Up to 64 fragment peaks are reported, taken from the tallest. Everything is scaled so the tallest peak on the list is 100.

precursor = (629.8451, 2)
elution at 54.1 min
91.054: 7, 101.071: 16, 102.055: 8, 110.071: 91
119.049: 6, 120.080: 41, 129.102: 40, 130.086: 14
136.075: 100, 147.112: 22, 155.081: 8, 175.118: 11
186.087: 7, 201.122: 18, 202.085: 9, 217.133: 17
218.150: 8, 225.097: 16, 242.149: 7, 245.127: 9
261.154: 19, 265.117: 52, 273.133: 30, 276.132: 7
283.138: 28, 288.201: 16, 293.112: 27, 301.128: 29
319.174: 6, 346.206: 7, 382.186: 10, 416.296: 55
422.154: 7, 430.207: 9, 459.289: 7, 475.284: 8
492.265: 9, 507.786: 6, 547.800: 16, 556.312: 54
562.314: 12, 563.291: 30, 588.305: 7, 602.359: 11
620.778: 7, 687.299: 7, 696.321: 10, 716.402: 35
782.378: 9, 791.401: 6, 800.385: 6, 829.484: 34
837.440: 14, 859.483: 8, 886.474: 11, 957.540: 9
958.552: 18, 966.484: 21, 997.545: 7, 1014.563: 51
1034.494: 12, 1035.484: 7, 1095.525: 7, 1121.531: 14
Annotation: y(1) +K at 147.112, y(2) +A at 218.150, y(3) +Q at 346.206, y(4) +L at 459.289, y(8) at 859.483, y(9) +V at 958.552, b(2) +HY at 301.128, b(6) at 687.299, b(7) +L at 800.385, y(1)-H2O at 129.102, y(1)-NH3 at 130.086, y(2)-NH3 at 201.122, b(3)-H2O at 382.186, b(7)-H2O at 782.378, a(2) at 273.133, imm(Q) at 101.071, imm(E) at 102.055, imm(H) at 110.071, imm(Y) at 136.075
Hits:
1. HYVEASLLQAK, probability 98%
Modifications: none
Matched intensity: 37%
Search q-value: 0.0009
Order not fixed by the main ion series: H1-Y2, E4-S6
Another precursor seems to contribute: FPGQLNADLRK (2+), giving b(2) at 245.127, y(3) at 416.296, b(4) at 430.207, y(5) at 602.359, y(6) at 716.402, y(7) at 829.484, y(8) at 957.540, y(9) at 1014.563

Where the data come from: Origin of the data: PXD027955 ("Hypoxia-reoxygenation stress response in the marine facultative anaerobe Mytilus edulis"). Sample from Mytilus edulis. Recorded for this sample: material: digestive gland mitochondria; extract: phosphoprotein enrichment; treatment: hypoxia-reoxygenation (10 min anoxia, 15 min reoxygenation). Protein digestion was performed with trypsin. Acquisition was done on Q Exactive.